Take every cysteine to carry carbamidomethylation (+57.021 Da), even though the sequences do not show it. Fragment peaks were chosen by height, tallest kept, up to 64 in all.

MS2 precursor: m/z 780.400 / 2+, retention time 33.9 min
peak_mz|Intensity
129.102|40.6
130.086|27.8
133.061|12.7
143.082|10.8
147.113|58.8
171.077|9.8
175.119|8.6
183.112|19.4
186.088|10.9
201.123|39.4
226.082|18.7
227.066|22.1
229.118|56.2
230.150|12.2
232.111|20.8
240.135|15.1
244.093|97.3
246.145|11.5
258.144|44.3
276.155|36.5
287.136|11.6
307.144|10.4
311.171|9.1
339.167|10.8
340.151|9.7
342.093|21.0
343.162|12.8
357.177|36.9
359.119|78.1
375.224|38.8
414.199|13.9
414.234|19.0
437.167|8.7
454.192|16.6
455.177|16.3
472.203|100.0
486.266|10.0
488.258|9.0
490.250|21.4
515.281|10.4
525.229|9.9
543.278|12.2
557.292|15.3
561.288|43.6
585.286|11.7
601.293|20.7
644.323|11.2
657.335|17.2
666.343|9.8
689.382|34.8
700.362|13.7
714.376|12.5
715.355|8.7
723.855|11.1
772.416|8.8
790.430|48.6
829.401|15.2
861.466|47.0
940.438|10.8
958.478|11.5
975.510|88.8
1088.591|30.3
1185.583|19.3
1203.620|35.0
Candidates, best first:
* LDQDINATKADVEK, 99%
Modified residues: none
Formula: C65H110N18O26
Calculated mass: 1558.7839 Da
Cleavages seen: 13 of 13
Precursor neutral mass: 1558.785 Da
Explained peaks:
147.113 y1
276.155 y2
375.224 y3
490.250 y4
561.288 y5
689.382 y6
790.430 y7
861.466 y8
975.510 y9
488.258 y9^2+
1088.591 y10
1203.620 y11
666.343 y12^2+
723.855 y13^2+
229.118 b2
357.177 b3
472.203 b4
585.286 b5
1185.583 b11
129.102 y1-H2O
130.086 y1-NH3
258.144 y2-H2O
543.278 y5-H2O
772.416 y7-H2O
958.478 y9-NH3
657.335 y12-H2O^2+
339.167 b3-H2O
340.151 b3-NH3
454.192 b4-H2O
455.177 b4-NH3
201.123 a2
557.292 a5
186.088 internal-NA
230.150 internal-TK
244.093 internal-DQ
287.136 internal-NAT
343.162 internal-DIN
359.119 internal-DQD
414.199 internal-DINA
414.234 internal-KADV

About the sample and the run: Source species: Homo sapiens. Experimental condition: clinical group: histologically normal; time: adult; material: gallbladder; extract: basic reversed-phase peptide fractionation; method: basic reversed-phase fractionation, LTQ Orbitrap Elite; fraction: 15. Proteins were subjected to digestion with trypsin. Fragmentation mode: HCD.